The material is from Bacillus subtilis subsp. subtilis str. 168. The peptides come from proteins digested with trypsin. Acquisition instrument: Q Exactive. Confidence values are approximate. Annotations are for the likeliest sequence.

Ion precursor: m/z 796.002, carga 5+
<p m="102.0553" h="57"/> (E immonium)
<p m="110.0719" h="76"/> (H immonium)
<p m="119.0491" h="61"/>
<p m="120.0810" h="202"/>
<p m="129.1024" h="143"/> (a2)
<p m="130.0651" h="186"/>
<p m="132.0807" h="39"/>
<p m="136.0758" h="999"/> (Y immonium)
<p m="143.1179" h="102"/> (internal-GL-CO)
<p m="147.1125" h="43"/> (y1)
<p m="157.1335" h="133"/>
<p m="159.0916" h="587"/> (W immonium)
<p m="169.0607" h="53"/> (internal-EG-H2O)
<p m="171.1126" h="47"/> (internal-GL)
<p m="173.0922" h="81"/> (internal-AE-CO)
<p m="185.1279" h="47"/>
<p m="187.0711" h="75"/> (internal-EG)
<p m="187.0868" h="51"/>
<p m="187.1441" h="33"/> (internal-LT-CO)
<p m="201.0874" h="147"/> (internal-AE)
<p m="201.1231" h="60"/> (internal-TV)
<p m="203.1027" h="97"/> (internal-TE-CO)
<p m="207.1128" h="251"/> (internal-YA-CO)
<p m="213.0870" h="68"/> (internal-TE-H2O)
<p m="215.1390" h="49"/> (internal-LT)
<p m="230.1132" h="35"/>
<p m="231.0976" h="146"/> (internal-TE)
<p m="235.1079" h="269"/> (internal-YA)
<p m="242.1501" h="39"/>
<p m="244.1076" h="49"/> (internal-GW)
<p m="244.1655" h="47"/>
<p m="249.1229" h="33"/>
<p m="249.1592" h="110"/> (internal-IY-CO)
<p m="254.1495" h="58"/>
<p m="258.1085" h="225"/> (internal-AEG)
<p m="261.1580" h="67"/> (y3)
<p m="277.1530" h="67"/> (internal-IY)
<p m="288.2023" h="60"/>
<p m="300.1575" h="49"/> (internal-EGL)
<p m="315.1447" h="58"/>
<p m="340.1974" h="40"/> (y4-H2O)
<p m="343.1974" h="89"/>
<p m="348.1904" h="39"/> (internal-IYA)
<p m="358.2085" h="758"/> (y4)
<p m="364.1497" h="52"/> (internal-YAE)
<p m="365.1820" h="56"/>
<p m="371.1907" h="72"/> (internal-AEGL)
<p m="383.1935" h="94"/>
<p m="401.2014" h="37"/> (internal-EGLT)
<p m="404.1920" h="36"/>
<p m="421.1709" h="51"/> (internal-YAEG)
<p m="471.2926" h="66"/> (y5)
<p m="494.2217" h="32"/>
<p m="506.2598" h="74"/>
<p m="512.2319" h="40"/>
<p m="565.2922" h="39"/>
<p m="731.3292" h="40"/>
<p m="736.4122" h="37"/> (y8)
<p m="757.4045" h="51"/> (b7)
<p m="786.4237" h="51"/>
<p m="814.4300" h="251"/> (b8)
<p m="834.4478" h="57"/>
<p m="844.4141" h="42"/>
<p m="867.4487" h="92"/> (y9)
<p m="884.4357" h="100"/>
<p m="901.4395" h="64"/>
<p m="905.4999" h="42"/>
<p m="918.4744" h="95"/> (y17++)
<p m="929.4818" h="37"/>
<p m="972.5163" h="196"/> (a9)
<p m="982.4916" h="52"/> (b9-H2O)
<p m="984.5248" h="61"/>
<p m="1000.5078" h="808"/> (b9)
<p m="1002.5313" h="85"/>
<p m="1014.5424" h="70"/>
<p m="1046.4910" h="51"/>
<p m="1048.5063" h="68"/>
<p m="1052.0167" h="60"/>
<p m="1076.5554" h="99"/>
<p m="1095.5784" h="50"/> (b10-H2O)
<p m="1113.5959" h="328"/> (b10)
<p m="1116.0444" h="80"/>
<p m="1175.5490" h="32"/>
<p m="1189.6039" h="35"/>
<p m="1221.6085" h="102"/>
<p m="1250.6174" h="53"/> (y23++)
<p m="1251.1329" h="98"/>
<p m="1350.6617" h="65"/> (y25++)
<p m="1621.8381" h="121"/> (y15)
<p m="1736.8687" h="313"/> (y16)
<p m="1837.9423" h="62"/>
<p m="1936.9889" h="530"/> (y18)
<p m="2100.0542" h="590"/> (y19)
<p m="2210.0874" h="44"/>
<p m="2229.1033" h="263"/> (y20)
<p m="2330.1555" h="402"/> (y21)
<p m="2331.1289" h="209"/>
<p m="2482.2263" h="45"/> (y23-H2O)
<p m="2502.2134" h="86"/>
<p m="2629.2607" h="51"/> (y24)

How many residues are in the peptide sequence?
It contains 36 residues.

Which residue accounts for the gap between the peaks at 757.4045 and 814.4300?
The gap comes to 57.0255. The residue that fits is glycine (G), residue mass 57.0215.

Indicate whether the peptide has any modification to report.
Negative.

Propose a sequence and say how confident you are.
VGLKTEEGWIYAEGLTEYTVDEENRLLMAGHLPGGK 99%

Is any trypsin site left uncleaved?
Cleavage did not occur after K4 and R25; the total is 2.